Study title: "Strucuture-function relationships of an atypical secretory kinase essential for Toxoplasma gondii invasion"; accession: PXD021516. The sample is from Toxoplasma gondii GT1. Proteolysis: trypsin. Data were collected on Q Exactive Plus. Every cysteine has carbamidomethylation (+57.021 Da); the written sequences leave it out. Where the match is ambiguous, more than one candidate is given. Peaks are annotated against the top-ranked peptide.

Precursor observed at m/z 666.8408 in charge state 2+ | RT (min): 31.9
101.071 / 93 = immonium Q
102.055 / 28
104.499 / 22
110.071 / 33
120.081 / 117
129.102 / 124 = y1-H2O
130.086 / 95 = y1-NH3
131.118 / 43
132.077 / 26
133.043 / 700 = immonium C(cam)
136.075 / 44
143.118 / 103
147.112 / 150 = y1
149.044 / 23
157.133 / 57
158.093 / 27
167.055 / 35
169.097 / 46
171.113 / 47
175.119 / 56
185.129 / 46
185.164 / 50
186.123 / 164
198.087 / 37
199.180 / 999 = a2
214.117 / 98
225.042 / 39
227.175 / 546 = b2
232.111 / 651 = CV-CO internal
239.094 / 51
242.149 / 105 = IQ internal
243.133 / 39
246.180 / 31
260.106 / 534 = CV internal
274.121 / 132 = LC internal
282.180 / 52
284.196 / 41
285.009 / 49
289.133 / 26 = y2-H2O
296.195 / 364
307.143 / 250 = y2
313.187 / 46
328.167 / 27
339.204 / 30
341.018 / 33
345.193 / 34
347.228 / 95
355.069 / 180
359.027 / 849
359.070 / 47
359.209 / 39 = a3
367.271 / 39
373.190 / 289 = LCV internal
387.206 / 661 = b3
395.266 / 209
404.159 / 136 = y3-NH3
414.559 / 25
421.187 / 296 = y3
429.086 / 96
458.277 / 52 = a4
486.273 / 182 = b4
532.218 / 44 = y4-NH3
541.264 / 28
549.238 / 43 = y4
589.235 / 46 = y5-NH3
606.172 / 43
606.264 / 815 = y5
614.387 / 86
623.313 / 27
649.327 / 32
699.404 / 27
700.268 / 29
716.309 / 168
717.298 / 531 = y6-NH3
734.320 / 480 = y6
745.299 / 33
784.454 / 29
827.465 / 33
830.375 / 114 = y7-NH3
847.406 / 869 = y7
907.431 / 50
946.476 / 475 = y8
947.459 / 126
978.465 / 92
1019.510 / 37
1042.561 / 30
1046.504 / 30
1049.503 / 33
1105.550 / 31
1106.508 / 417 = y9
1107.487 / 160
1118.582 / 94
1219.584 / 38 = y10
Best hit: LLCVIQGQNCK (confident, 99%)
Modifications: only the fixed ones
Precursor mass error: -1.4 ppm
Intensity explained: 68%
Backbone bonds with an ion: 10 of 10
From protein: Uncharacterized protein (TGGT1_211030, A0A125YG58)
Residues: 97-107
Organism: Toxoplasma gondii